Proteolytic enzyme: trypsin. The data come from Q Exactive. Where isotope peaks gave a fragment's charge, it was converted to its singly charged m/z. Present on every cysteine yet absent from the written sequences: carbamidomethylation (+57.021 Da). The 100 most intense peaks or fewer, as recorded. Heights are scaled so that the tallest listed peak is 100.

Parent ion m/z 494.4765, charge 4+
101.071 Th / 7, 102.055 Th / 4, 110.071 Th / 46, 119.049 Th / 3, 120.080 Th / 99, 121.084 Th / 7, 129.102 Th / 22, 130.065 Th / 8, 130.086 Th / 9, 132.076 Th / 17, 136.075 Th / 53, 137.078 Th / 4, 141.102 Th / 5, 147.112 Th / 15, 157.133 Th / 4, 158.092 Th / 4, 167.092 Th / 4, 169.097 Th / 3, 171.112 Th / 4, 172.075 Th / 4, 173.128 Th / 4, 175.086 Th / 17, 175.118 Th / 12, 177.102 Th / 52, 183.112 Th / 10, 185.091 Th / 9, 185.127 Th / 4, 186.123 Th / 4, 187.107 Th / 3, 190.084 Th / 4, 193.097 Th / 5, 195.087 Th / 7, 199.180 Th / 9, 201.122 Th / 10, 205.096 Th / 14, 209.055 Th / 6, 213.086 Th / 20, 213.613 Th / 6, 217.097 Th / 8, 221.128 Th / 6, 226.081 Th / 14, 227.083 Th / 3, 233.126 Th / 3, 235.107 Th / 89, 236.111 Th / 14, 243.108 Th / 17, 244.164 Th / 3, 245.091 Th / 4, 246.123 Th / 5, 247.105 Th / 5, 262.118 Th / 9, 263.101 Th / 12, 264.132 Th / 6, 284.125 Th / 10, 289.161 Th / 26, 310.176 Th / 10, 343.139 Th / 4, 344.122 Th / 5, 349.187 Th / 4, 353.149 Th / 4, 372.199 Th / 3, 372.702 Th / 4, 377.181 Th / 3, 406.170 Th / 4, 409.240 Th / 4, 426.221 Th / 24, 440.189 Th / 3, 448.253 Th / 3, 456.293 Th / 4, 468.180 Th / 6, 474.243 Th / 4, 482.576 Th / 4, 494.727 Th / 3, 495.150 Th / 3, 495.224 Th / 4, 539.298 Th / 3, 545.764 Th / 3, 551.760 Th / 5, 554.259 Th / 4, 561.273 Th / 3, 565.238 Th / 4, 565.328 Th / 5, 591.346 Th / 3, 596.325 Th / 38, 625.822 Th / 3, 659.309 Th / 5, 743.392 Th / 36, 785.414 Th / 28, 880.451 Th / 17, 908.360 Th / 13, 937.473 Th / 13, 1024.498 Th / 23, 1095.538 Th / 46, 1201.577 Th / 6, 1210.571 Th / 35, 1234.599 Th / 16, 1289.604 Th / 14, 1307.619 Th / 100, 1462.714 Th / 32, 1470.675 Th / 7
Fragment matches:
- y1+, 175.118
- y3+, 289.161
- y4+, 426.221
- y4++, 213.613
- y5+, 539.298
- y6+, 596.325
- y7+, 743.392
- y7++, 372.199
- y8+, 880.451
- y9+, 937.473
- y10+, 1024.498
- y11+, 1095.538
- y12+, 1210.571
- y13+, 1307.619
- y14+, 1470.675
- b2+, 263.101
- y1-NH3+, 158.092
- y13-H2O+, 1289.604
- b2-H2O+, 245.091
- a2+, 235.107
- int GH-CO, 167.092
- int GI, 171.112
- int FG-CO, 177.102
- int PD-CO, 185.091
- int GH, 195.087
- int FG, 205.096
- int PD, 213.086
- int NQ, 243.108
- int FN, 262.118
- int PDA, 284.125
- int NQY, 406.170
- int PDASGH, 565.238
- immonium Q, 101.071
- immonium H, 110.071
- immonium F, 120.080
- immonium Y, 136.075
- immonium F isotope, 121.084
- immonium Y isotope, 137.078
- a2+ isotope, 236.111
Peptide matches: {"DFNQYPDASGHFGIHGGR": "99%"}
PTMs: none | Molecular formula: C87H119N27O27 | Explained intensity: 68% | Backbone bonds with an ion: 14 of 17 | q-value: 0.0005 | Measured neutral mass: 1973.877 Da